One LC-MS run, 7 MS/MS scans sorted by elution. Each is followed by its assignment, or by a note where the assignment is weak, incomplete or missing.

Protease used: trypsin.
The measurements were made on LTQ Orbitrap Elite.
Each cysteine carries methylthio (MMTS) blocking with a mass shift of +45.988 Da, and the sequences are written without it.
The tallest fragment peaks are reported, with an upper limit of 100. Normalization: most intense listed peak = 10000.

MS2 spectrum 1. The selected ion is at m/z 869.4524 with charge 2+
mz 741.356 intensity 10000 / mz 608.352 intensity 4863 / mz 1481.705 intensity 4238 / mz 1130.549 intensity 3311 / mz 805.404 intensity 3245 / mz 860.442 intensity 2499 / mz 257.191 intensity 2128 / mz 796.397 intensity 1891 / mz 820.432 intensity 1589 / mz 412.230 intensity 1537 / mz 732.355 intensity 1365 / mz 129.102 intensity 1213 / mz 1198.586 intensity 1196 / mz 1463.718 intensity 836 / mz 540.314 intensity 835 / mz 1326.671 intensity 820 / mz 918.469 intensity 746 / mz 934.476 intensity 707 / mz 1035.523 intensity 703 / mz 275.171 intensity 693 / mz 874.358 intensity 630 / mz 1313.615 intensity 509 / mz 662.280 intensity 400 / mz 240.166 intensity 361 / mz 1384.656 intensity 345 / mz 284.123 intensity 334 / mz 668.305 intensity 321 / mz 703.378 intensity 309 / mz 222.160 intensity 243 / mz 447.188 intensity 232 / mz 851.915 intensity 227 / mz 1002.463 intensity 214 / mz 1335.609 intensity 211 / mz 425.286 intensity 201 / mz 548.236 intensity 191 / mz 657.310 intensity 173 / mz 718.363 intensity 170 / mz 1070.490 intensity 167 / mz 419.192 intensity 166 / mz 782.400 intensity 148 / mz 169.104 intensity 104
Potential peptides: no confident match

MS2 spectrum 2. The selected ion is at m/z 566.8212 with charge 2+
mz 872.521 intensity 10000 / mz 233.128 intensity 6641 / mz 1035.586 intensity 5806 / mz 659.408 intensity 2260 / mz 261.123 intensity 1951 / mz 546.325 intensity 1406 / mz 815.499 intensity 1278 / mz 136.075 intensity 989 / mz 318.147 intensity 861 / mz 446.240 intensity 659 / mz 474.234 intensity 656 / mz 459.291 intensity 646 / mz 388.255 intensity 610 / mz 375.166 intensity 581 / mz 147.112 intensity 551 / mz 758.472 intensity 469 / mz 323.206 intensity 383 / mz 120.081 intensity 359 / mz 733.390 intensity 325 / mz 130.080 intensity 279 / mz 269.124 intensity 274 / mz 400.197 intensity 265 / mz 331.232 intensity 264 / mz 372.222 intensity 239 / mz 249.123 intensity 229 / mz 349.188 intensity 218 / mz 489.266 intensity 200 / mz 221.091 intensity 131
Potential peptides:
  PYGGVLSAGALK | 50%
  PYGGVISAGALK | 50%
The I/L forms fit the peaks equally well.
Peak annotations (top candidate):
136.075: immonium Y
147.112: y1
221.091: int. YG
233.128: a2
261.123: b2
318.147: b3
331.232: y3
375.166: b4
388.255: y4
446.240: a5
459.291: y5
474.234: b5
546.325: y6
659.408: y7
758.472: y8
815.499: y9
872.521: y10
1035.586: y11

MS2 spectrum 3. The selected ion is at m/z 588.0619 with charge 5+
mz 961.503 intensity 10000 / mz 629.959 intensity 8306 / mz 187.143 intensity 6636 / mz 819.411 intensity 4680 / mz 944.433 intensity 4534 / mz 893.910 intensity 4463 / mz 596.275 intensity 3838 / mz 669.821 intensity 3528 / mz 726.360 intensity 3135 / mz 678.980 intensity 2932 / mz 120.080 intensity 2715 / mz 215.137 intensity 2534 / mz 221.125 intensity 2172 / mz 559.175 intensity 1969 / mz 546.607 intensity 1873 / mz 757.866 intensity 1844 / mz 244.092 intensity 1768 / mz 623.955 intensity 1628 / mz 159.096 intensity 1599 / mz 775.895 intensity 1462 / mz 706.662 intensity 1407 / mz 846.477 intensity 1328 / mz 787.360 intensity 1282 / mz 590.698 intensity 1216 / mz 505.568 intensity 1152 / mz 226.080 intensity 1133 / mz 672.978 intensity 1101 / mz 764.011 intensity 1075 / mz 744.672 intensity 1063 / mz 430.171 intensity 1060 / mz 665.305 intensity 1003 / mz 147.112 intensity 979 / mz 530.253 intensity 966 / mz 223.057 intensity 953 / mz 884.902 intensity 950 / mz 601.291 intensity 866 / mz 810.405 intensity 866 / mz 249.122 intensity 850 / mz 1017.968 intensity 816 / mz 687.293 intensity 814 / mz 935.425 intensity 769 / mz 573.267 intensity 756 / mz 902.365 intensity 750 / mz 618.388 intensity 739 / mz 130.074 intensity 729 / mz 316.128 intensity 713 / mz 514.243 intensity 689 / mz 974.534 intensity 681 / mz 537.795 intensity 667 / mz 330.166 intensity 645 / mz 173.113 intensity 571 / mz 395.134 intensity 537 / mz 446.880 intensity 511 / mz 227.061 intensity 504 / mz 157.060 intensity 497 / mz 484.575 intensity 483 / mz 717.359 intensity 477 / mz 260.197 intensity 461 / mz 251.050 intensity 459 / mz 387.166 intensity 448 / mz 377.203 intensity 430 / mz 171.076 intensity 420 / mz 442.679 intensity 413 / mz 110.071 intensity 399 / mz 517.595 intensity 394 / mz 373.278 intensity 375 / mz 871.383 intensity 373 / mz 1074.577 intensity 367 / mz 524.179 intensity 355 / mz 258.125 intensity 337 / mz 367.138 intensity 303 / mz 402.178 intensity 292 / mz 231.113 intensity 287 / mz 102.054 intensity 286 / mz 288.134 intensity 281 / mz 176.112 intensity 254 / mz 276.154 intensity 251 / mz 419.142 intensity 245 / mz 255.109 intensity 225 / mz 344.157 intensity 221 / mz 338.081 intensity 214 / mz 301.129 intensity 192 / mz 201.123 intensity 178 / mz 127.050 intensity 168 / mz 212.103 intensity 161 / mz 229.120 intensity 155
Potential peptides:
  (ac)-SNWEAGNTFTCSVLHEGLHNHHTEK | 80%
  another sequence or form | 20%
Peak annotations:
102.054: a1
110.071: immonium H
120.080: immonium F
147.112: y1
223.057: int. TC-CO
226.080: b2-H2O
244.092: b2
249.122: y4-NH3 2+
251.050: int. TC
276.154: y2
288.134: int. WE-CO
301.129: int. NW
316.128: int. WE
338.081: int. TCS
344.157: int. AGNT
377.203: y3
387.166: int. WEA
402.178: a3
430.171: b3
446.880: y11 3+
484.575: y12 3+
517.595: y13 3+
546.607: y14 3+
596.275: y15 3+
601.291: y10 2+
629.959: y16 3+
669.821: y11 2+
678.980: y17 3+
717.359: y12-H2O 2+
726.360: y12 2+
775.895: y13 2+
810.405: y14-H2O 2+
819.411: y14 2+
884.902: y15-H2O 2+
893.910: y15 2+
902.365: b8
935.425: y16-H2O 2+
944.433: y16 2+
1017.968: y17 2+

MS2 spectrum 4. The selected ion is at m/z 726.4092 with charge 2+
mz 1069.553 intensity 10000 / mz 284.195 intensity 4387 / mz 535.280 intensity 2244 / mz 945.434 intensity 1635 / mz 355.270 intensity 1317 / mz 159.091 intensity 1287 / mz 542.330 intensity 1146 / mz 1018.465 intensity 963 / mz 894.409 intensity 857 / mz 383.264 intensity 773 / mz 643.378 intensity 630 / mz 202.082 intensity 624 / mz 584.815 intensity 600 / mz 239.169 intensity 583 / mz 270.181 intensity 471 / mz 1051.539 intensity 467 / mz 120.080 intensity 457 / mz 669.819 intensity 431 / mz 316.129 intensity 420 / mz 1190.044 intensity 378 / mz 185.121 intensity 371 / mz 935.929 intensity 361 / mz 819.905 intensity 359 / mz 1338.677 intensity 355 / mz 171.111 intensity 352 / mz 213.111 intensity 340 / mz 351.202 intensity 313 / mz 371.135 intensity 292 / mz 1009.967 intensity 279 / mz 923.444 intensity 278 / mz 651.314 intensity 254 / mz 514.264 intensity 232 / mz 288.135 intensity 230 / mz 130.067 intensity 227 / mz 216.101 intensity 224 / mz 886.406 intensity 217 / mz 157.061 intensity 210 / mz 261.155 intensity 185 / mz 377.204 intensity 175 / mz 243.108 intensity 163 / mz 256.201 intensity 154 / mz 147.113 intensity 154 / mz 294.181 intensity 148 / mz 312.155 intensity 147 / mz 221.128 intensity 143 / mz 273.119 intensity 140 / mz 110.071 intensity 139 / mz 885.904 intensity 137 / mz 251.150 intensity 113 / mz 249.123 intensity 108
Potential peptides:
  LGIVPEVDTPAVNK | 75%
  another sequence or form | 25%
Peak annotations:
147.113: y1
171.111: b2
256.201: a3
261.155: y2
270.181: int. GIV
284.195: b3
355.270: a4
383.264: b4
535.280: y10 2+
584.815: y11 2+
1051.539: y10-H2O
1069.553: y10

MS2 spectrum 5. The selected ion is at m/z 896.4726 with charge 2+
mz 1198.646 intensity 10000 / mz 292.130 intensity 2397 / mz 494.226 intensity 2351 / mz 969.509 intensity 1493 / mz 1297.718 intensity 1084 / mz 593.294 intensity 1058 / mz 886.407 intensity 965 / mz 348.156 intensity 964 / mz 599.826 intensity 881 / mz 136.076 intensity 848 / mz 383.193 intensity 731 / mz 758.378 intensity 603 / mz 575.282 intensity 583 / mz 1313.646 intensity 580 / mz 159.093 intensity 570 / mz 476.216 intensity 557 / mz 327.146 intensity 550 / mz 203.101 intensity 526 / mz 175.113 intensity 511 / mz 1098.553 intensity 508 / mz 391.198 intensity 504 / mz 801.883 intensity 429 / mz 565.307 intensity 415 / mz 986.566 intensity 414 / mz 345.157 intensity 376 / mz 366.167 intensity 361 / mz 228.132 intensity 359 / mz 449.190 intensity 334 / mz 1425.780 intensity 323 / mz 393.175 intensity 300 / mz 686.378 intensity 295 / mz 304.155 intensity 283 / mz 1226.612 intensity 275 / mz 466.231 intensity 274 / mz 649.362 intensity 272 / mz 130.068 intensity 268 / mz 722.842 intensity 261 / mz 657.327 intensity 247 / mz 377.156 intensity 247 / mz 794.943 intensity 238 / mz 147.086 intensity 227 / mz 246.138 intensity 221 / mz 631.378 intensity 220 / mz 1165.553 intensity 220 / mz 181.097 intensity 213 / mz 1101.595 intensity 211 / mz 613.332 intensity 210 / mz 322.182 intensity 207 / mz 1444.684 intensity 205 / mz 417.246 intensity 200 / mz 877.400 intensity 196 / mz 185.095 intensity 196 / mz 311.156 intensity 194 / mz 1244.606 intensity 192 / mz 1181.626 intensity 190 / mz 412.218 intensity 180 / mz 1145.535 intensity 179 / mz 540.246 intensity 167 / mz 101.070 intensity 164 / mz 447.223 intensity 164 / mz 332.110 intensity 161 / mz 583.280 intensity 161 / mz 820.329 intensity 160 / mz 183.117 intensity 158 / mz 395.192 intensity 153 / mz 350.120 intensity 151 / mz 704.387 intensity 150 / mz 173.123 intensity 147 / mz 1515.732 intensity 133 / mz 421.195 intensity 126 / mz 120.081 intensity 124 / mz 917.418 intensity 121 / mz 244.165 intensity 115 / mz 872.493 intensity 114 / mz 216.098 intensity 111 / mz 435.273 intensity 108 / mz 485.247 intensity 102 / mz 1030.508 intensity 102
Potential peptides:
  TTYQVPDNIQTLIER via the M+1 peak | 99%
Intensity explained: 62%
Cleavages seen: 8 of 14
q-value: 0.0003
Peak annotations:
101.070: immonium Q
136.076: immonium Y
185.095: b2-H2O
203.101: b2
292.130: int. YQ
348.156: b3-H2O
366.167: b3
391.198: int. YQV
393.175: int. TYQ
417.246: y3
466.231: a4
476.216: b4-H2O
494.226: b4
575.282: b5-H2O
593.294: b5
599.826: y10 2+
631.378: y5
649.362: y11 2+
704.387: y12-H2O 2+
986.566: y8
1101.595: y9
1181.626: y10-NH3
1198.646: y10
1297.718: y11
1425.780: y12

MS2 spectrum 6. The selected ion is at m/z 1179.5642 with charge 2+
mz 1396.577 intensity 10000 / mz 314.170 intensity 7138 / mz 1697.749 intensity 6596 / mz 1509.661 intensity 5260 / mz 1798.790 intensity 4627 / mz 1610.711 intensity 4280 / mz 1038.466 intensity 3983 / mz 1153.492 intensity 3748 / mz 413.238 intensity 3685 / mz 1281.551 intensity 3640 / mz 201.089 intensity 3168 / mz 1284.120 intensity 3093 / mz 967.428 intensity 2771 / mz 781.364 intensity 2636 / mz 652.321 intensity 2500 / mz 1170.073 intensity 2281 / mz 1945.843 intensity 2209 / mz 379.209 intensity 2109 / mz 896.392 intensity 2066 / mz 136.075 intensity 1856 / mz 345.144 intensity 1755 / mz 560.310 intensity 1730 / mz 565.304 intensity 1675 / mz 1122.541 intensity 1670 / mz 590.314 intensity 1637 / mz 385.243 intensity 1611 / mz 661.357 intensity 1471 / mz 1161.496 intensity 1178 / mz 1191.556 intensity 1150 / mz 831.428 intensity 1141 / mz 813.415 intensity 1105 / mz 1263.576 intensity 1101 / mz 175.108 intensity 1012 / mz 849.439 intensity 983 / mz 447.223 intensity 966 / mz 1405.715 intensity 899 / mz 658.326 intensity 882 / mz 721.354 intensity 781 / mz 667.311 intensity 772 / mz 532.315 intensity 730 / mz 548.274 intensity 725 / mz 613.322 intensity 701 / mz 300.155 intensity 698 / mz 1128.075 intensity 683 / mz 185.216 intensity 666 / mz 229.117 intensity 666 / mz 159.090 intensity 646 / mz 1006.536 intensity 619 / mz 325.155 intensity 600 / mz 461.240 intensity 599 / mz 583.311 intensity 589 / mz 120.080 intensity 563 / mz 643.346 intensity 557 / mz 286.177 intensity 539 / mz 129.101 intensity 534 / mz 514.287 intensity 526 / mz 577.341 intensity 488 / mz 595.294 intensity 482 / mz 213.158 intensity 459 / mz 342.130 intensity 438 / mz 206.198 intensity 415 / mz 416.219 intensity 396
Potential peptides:
  AEVIFTSTLN(deam)QDAADESWGFR | 90%
Precursor mass error: +13.9 ppm
Intensity explained: 65%
Cleavages seen: 16 of 20
Peak annotations:
120.080: immonium F
159.090: immonium W
201.089: b2
213.158: int. VI
229.117: int. EV
300.155: b3
379.209: y3
385.243: a4
413.238: b4
532.315: a5
560.310: b5
643.346: b6-H2O
652.321: y5
661.357: b6
781.364: y6
831.428: b8-H2O
849.439: b8
896.392: y7
967.428: y8
1038.466: y9
1153.492: y10
1281.551: y11
1396.577: y12
1509.661: y13
1610.711: y14
1697.749: y15
1798.790: y16
1945.843: y17

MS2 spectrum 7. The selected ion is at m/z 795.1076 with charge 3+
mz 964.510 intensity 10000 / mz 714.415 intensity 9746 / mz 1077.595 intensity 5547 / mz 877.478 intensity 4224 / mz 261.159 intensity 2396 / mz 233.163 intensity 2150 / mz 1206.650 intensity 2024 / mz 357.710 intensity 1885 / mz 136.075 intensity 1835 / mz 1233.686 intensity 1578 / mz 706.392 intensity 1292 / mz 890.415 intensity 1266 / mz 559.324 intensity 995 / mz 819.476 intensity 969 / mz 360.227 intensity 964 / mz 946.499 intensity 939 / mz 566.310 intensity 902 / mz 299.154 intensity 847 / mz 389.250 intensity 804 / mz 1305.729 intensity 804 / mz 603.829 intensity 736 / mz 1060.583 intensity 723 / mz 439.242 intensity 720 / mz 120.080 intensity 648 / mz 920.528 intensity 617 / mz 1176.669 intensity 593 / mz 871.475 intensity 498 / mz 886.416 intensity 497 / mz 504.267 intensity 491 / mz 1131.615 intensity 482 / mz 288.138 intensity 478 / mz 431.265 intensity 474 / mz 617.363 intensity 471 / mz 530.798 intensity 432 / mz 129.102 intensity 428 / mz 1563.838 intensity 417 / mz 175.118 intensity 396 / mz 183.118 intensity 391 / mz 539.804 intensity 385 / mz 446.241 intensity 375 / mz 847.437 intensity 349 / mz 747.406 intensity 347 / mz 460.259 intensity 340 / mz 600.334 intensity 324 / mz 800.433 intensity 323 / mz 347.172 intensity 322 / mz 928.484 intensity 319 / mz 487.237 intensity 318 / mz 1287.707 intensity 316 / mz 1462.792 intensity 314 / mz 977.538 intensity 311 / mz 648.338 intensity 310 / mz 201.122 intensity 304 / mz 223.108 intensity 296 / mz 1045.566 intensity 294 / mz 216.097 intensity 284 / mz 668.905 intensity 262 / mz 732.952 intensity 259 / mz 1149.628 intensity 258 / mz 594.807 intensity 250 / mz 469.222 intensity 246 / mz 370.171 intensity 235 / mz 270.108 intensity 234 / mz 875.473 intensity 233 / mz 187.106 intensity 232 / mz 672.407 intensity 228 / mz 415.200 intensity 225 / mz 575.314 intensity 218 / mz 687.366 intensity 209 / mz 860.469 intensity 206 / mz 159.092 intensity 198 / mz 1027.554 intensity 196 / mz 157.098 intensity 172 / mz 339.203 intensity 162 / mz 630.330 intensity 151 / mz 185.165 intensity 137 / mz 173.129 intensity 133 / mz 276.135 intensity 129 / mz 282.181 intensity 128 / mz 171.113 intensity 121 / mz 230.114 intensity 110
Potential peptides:
  FIVAQFITGTAGVISYPLDTIR via the M+1 peak | 99%
Intensity explained: 81%
Cleavages seen: 17 of 21
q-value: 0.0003
Peak annotations:
120.080: immonium F
129.102: int. GV-CO
136.075: immonium Y
157.098: int. GV
171.113: int. VA
173.129: int. IS-CO
175.118: y1
201.122: int. IS
230.114: int. GTA
233.163: a2
261.159: b2
276.135: int. QF
347.172: int. AQF
357.710: y6 2+
360.227: b3
389.250: y3
431.265: b4
439.242: y7 2+
446.241: int. VAQF
460.259: int. AQFI
559.324: b5
600.334: y5-NH3
617.363: y5
706.392: b6
714.415: y6
819.476: b7
877.478: y7
920.528: b8
946.499: y8-H2O
964.510: y8
977.538: b9
1060.583: b10-H2O
1077.595: y9
1131.615: b11-H2O
1149.628: b11
1176.669: y10
1206.650: b12
1233.686: y11
1287.707: b13-H2O
1305.729: b13
1462.792: y14
1563.838: y15